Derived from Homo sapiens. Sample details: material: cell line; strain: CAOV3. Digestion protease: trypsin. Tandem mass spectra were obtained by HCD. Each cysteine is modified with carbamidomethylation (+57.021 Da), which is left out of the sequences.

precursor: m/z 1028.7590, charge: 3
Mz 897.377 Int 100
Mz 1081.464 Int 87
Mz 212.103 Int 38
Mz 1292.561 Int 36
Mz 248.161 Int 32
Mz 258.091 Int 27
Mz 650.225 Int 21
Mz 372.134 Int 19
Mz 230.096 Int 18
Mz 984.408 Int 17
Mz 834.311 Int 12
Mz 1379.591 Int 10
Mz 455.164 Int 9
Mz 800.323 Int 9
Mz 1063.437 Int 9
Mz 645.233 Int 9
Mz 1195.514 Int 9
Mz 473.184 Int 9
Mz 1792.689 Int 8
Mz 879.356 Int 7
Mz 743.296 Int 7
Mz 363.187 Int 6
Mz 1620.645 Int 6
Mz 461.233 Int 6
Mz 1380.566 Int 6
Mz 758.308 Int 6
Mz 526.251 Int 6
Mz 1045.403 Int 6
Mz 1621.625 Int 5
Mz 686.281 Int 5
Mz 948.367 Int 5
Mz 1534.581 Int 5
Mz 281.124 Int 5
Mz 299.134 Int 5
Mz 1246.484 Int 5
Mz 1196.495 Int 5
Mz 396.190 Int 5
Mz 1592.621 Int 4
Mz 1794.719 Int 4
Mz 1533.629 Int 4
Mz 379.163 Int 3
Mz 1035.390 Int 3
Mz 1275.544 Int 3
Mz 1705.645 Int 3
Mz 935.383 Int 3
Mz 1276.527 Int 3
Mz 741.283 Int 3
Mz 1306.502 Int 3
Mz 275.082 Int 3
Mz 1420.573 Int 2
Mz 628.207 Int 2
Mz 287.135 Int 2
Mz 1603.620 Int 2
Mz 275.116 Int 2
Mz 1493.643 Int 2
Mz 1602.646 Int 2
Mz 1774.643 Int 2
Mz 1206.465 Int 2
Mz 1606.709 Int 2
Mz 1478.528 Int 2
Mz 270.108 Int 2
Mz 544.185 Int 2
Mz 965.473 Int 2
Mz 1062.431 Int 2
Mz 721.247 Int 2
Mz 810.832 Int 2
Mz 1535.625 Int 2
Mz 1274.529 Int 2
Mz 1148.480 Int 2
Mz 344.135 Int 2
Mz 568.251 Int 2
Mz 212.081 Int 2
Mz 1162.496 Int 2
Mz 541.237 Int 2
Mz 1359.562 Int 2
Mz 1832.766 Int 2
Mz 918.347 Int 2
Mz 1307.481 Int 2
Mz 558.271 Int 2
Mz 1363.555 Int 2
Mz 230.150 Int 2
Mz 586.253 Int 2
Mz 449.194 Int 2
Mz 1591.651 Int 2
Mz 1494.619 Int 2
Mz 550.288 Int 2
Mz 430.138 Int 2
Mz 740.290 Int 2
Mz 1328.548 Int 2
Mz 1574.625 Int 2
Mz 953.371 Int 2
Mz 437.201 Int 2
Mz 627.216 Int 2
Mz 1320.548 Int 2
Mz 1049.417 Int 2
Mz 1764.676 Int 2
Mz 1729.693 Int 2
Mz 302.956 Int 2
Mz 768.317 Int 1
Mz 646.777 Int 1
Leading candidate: GDPCNTICCREDLNSPNPSPGGCYDTK
Probability correct: 99%
Mods: only the fixed ones | Theoretical neutral mass: 3083.2478 Da | Explained intensity: 78% | Species: Homo sapiens | Order taken from the database: G1-P3, C9-D12, T26-K27
Peak annotations: 248.161 = y2, 363.187 = y3, 526.251 = y4, 686.281 = y5, 743.296 = y6, 800.323 = y7, 897.377 = y8, 449.194 = y8^2+, 984.408 = y9, 1081.464 = y10, 541.237 = y10^2+, 1195.514 = y11, 1292.561 = y12, 646.777 = y12^2+, 1379.591 = y13, 1493.643 = y14, 1606.709 = y15, 270.108 = b3, 430.138 = b4, 544.185 = b5, 645.233 = b6, 758.308 = b7, 918.347 = b8, 1478.528 = b12, 1591.651 = b13, 1705.645 = b14, 1792.689 = b15, 230.150 = y2-18, 879.356 = y8-18, 1063.437 = y10-18, 1274.529 = y12-18, 1275.544 = y12-17, 1832.766 = y17-18, 627.216 = b6-18, 628.207 = b6-17, 740.290 = b7-18, 741.283 = b7-17, 1574.625 = b13-17, 1162.496 = b21-18^2+, 212.103 = internal-PN, 230.096 = internal-PC-28, 258.091 = internal-PC, 275.082 = internal-CN, 281.124 = internal-NSP-18, 299.134 = internal-NSP, 372.134 = internal-PCN, 396.190 = internal-SPNP, 473.184 = internal-PCNT, 650.225 = internal-PGGCYD